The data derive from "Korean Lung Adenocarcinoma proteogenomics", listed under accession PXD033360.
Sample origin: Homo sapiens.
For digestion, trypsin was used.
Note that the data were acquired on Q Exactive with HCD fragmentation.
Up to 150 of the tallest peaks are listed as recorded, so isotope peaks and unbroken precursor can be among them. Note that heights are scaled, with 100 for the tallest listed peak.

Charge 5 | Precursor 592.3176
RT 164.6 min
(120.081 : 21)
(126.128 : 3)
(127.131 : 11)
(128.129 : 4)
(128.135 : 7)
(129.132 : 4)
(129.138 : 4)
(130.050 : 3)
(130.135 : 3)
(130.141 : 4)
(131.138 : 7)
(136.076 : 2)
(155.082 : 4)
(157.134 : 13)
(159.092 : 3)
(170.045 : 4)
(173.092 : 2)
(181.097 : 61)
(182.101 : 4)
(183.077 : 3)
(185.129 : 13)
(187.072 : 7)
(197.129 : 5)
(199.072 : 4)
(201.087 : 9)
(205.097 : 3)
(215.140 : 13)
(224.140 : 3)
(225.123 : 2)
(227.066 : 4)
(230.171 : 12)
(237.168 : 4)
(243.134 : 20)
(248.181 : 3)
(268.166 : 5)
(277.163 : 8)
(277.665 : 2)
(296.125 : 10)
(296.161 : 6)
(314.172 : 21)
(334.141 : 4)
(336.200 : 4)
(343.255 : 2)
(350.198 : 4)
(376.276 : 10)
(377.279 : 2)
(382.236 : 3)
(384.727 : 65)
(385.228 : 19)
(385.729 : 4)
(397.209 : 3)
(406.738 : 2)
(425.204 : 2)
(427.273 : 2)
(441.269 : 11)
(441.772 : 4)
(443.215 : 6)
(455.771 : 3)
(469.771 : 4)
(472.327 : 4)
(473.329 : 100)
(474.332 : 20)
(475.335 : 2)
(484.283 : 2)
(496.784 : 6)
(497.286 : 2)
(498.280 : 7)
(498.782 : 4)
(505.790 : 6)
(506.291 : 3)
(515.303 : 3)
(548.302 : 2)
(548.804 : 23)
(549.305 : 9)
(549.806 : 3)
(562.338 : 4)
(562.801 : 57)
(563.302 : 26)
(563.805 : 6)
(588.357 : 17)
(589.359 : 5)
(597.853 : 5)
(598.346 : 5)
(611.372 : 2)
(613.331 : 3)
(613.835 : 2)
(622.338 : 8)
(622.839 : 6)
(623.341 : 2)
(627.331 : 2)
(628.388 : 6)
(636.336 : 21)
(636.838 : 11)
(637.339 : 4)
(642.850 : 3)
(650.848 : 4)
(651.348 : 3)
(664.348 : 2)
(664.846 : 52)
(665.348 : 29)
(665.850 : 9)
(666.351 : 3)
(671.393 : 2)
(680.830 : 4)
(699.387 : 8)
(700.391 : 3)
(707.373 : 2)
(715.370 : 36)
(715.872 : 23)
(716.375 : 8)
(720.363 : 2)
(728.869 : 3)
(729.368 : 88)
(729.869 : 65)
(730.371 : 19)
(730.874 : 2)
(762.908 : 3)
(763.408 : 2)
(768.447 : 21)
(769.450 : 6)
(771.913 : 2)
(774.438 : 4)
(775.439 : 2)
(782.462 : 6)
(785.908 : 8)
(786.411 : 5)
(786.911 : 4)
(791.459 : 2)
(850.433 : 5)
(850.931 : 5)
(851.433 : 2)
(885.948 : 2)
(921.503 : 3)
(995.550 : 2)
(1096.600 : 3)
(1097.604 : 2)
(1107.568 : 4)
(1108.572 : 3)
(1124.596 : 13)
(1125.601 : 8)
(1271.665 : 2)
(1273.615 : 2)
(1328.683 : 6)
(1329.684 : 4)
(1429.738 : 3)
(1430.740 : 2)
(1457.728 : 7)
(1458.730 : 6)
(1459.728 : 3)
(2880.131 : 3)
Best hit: (+229.16)-IREYFGEFGEIEAIELPM(+15.99)DPK(+229.16)
P(correct): 90%
Runners-up: none
Formula: C130[13C]8H211N27[15N]2O40S; Calculated monoisotopic mass: 2956.5298 Da; Matched intensity: 66%; Backbone bonds with an ion: 14 of 20; From protein: Heterogeneous nuclear ribonucleoprotein A/B (HNRNPAB, Q99729); Neutral mass: 2956.552 Da
Fragment assignments: 120.081 [Imm-F], 126.128 [tag reporter], 127.131 [tag reporter], 128.129 [tag reporter], 128.135 [tag reporter], 129.132 [tag reporter], 129.138 [tag reporter], 130.135 [tag reporter], 130.141 [tag reporter], 131.138 [tag reporter], 136.076 [Imm-Y], 157.134 [int(AI-CO)], 173.092 [int(EA-CO)], 183.077 [int(EA-H2O)], 185.129 [int(AI)], 187.072 [int(GE)], 201.087 [int(EA)], 205.097 [int(FG)], 215.140 [int(EI-CO)], 225.123 [int(EI-H2O)], 230.171 [whole tag], 237.168 [y2++], 243.134 [int(EI)], 296.161 [int(IEA-H2O)], 314.172 [int(IEA)], 334.141 [int(FGE)], 343.255 [b1], 376.276 [y1], 377.279 [y1 13C], 443.215 [int(EIEA)], 469.771 [b5++], 473.329 [y2], 474.332 [y2 13C], 475.335 [y2 13C2], 498.280 [b6++], 498.782 [b6++ 13C], 562.801 [b7++], 563.302 [b7++ 13C], 563.805 [b7++ 13C2], 588.357 [y3], 589.359 [y3 13C], 611.372 [b3-NH3], 627.331 [b8-H2O++], 636.336 [b8++], 636.838 [b8++ 13C], 637.339 [b8++ 13C2], 664.846 [b9++], 665.348 [b9++ 13C], 665.850 [b9++ 13C2], 666.351 [b9++ 13C3], 671.393 [y4-CH4SO], 720.363 [b10-H2O++], 729.368 [b10++], 729.869 [b10++ 13C], 730.371 [b10++ 13C2], 730.874 [b10++ 13C3], 768.447 [y5-CH4SO], 769.450 [y5-CH4SO 13C], 774.438 [b4-NH3], 775.439 [b4-NH3 13C], 785.908 [b11++], 786.411 [b11++ 13C], 786.911 [b11++ 13C2], 791.459 [b4], 850.433 [b12++], 850.931 [b12++ 13C], 851.433 [b12++ 13C2], 885.948 [b13++], 921.503 [b5-NH3], 995.550 [b6], 1096.600 [a7], 1097.604 [a7 13C], 1107.568 [b7-NH3], 1108.572 [b7-NH3 13C], 1124.596 [b7], 1125.601 [b7 13C], 1271.665 [b8], 1328.683 [b9], 1329.684 [b9 13C], 1429.738 [a10], 1430.740 [a10 13C], 1457.728 [b10], 1458.730 [b10 13C], 1459.728 [b10 13C2]